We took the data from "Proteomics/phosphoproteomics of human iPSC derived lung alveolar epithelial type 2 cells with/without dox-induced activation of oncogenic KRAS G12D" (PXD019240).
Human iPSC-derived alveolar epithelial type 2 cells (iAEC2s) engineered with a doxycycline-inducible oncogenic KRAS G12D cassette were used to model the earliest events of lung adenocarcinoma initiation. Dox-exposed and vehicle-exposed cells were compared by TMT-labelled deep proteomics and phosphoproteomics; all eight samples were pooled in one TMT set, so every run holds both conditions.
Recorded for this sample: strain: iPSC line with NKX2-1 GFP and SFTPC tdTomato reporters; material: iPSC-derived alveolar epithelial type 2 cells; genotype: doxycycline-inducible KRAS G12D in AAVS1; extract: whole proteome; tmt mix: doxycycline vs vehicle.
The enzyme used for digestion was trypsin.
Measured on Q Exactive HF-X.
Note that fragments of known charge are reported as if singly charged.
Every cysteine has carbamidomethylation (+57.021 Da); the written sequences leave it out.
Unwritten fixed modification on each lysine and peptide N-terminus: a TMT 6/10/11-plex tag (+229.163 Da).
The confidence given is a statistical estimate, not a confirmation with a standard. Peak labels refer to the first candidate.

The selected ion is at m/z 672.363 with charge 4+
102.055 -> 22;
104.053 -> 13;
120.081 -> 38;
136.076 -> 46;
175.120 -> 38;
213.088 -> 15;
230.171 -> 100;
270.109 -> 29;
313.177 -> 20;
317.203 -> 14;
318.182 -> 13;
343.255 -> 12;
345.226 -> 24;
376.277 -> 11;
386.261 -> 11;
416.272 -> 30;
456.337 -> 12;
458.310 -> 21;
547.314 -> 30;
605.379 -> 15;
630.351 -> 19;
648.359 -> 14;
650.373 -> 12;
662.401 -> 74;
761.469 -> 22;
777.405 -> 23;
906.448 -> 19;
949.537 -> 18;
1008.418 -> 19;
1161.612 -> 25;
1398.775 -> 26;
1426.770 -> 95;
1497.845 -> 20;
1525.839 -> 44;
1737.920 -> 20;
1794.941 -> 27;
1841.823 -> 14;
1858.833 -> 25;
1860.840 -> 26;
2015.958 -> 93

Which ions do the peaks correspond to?
102.055 -> imm(E); 104.053 -> imm(M); 120.081 -> imm(F); 136.076 -> imm(Y); 175.120 -> y1; 213.088 -> internal PD; 230.171 -> cleaved tag; 270.109 -> internal PDG; 317.203 -> b1; 318.182 -> internal GFI; 345.226 -> y3; 416.272 -> b2; 458.310 -> y4; 547.314 -> b3; 605.379 -> y5; 630.351 -> b4-H2O; 648.359 -> b4; 650.373 -> internal EYK; 662.401 -> y6; 761.469 -> y7; 777.405 -> b5; 906.448 -> b6; 949.537 -> y9; 1161.612 -> y11; 1398.775 -> a8; 1426.770 -> b8; 1497.845 -> a9; 1525.839 -> b9; 1737.920 -> b11; 1794.941 -> b12

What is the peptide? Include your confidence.
SVMTEEYKVPDGMVGFIIGR
Est. probability: 0.99

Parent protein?
Far upstream element-binding protein 1 (FUBP1, Q96AE4), residues 99 to 118.